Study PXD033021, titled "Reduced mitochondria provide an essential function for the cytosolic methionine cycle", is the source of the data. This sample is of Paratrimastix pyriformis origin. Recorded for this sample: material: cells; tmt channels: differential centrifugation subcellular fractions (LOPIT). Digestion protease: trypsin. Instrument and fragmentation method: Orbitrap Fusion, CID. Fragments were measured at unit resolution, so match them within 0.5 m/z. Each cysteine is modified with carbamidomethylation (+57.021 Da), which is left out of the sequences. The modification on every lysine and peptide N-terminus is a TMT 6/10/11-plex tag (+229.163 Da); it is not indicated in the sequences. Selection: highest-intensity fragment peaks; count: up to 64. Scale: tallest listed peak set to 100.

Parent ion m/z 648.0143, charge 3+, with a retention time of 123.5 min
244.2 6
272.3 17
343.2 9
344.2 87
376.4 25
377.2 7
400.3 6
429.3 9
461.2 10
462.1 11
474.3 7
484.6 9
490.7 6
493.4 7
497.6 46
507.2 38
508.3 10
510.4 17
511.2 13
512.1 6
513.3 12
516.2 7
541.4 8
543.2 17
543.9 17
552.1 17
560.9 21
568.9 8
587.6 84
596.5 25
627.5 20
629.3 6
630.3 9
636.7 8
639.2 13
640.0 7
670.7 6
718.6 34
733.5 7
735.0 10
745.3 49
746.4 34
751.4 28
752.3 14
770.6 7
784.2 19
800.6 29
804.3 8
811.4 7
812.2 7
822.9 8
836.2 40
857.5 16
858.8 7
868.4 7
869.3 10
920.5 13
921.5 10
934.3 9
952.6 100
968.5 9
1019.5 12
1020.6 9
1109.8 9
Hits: {"DTIDFVVTAN[Deamidated]EMK": 0.90}
Chemical formula: C80[13C]8H142N16[15N]2O28S
Share of listed intensity explained: 34%
Cleavages seen: 6 of 12
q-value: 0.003
Neutral mass: 1941.021 Da
Fragment ions: 507.2: y2 +MK | 751.4: y4 +N[Deamidated]E | 462.1: y6++ +TA | 920.5: b6 | 461.2: b6++ | 1019.5: b7 +V | 510.4: b7++ | 560.9: b8++ +T | 596.5: b9++ +A | 718.6: b11++ +N[Deamidated]E | 784.2: b12++ +M | 733.5: y4-H2O | 541.4: b3-H2O | 587.6: b9-H2O++ | 376.4: y1 or y4++ | 508.3: y2 isotope | 752.3: y4 isotope | 1020.6: b7 isotope